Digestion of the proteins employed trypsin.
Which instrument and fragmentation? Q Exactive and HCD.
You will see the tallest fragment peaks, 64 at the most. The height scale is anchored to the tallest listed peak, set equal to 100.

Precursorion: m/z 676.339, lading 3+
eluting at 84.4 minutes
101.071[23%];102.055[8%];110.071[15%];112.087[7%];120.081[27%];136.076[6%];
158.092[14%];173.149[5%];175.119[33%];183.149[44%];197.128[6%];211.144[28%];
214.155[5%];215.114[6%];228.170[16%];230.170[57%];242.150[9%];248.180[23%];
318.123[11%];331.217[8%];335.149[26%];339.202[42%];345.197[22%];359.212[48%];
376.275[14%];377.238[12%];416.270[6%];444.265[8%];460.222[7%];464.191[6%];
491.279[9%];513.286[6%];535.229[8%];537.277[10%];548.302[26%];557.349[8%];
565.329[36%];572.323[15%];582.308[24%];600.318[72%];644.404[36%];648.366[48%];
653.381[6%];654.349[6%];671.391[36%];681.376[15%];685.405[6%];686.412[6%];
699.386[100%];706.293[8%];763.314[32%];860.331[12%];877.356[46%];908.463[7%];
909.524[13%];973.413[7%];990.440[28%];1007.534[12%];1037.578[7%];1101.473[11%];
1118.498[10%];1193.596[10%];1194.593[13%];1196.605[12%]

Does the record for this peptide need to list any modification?
Yes. What should be reported: a TMT 6/10/11-plex tag on the N-terminus and carbamidomethylation on C16.

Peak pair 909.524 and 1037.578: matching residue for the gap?
The match is glutamine (Q): gap 128.054, residue mass 128.059.

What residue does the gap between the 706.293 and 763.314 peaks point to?
gap=57.021; residue=glycine (G); residue mass=57.021

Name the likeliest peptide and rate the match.
[+229.1629]-EPGSVPLQLNGGNAEC[+57.0215]R, probability 90%

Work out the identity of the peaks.
mz,ion
101.071,imm Q
102.055,imm E
112.087,imm R-NH3
158.092,y1-NH3
175.119,y1
183.149,int PL-CO
197.128,int VP
211.144,int PL
214.155,int LQ-CO
230.170,tag ion
242.150,int LQ
318.123,y2-NH3
331.217,a1
335.149,y2
339.202,int PLQ
359.212,b1
464.191,y3
513.286,b3
535.229,y4
572.323,a4
582.308,b4-H2O
600.318,b4
671.391,a5
681.376,b5-H2O
699.386,b5
706.293,y6
763.314,y7
860.331,y8-NH3
877.356,y8
909.524,b7
973.413,y9-NH3
990.440,y9
1037.578,b8
1101.473,y10-NH3
1118.498,y10

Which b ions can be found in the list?
b1, b3, b4, b5, b7 and b8.

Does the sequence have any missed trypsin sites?
The peptide contains none.

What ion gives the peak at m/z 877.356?
The ion y8 accounts for m/z 877.356: the last 8 residues (NGGNAECR), charge 1+.